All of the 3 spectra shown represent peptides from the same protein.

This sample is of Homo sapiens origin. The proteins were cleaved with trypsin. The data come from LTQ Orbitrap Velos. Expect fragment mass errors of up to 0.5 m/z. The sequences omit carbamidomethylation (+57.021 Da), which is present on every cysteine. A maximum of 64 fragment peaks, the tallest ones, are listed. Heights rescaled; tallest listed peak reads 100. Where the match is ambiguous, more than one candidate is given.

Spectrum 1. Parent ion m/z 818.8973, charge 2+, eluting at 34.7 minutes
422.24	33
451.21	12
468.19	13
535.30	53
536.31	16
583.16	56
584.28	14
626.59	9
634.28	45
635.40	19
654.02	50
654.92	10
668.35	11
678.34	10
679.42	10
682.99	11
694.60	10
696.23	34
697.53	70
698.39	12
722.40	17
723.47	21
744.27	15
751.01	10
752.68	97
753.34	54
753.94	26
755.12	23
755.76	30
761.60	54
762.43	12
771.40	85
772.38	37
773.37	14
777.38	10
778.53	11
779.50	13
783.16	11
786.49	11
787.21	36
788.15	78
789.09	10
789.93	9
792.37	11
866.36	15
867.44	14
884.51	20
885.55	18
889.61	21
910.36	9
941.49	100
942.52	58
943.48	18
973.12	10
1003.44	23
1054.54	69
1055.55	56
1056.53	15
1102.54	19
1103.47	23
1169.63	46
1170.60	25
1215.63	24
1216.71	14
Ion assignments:
422.24  y3
535.30  y4
634.28  y5
771.40  y6
884.51  y7
941.49  y8
1054.54  y9
1169.63  y10
654.02  y11(2+)
697.53  y12(2+)
761.60  y13(2+)
468.19  b4
583.16  b5
696.23  b6
753.34  b7
866.36  b8
1003.44  b9
1102.54  b10
1215.63  b11
451.21  b4-17
678.34  b6-18
668.35  a6
536.31  y4 13C
584.28  b5 13C
635.40  y5 13C
772.38  y6 13C
942.52  y8 13C
1055.55  y9 13C
1170.60  y10 13C
1216.71  b11 13C
Sequence: DQSHDLGLHVLSCR [very strong]

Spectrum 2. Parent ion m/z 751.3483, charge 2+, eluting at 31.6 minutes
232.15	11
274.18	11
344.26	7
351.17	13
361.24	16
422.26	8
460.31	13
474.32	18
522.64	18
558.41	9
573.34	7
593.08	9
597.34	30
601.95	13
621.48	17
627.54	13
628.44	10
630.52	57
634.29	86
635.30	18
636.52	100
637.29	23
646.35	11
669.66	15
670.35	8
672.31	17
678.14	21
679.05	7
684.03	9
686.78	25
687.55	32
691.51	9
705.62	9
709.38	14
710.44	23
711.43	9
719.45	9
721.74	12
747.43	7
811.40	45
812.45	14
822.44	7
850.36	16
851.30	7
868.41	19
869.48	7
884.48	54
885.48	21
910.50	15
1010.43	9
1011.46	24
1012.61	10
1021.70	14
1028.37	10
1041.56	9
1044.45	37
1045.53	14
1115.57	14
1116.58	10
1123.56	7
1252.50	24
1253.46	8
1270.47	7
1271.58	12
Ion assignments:
232.15  y2
361.24  y3
474.32  y4
634.29  y5
747.43  y6
884.48  y7
1044.45  y8
1115.57  y9
558.41  y9(2+)
601.95  y10(2+)
630.52  y11(2+)
686.78  y12(2+)
868.41  b8
1028.37  b9
1270.47  b11
344.26  y3-17
850.36  b8-18
1010.43  b9-18
1123.56  b10-18
1252.50  b11-18
635.30  y5 13C
851.30  b8-18 13C
869.48  b8 13C
885.48  y7 13C
1045.53  y8 13C
1116.58  y9 13C
1253.46  b11-18 13C
Sequence: ELGSACHLCLEGR [very strong]

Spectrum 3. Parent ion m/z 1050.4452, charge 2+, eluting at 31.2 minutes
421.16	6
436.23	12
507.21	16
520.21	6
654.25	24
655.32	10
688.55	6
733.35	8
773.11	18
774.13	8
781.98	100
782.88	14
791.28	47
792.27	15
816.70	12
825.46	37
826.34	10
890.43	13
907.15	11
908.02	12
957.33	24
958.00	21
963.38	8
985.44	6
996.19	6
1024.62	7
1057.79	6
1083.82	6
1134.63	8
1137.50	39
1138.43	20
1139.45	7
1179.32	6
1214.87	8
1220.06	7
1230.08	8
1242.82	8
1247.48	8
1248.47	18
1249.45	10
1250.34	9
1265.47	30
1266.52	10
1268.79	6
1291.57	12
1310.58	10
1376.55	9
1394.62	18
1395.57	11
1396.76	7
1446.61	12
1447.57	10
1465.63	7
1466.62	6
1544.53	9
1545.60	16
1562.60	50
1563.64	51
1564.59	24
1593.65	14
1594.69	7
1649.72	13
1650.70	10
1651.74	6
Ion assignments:
436.23  y3
507.21  y4
654.25  y5
791.28  y6
890.43  y7
1137.50  y9
1265.47  y10
1394.62  y11
1465.63  y12
733.35  y12(2+)
1562.60  y13
781.98  y13(2+)
1649.72  y14
825.46  y14(2+)
907.15  y15(2+)
957.33  y16(2+)
963.38  b9
1446.61  b13
1593.65  b14
1247.48  y10-18
1248.47  y10-17
1376.55  y11-18
1545.60  y13-17
520.21  b5-18
1291.57  b12-18
655.32  y5 13C
792.27  y6 13C
1138.43  y9 13C
1249.45  y10-17 13C
1266.52  y10 13C
1395.57  y11 13C
1466.62  y12 13C
1563.64  y13 13C
1594.69  b14 13C
1650.70  y14 13C
Sequence: GETYSPAEQSCVHFACEK [very strong]

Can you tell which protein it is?
Pappalysin-1 (PAPPA, Q13219).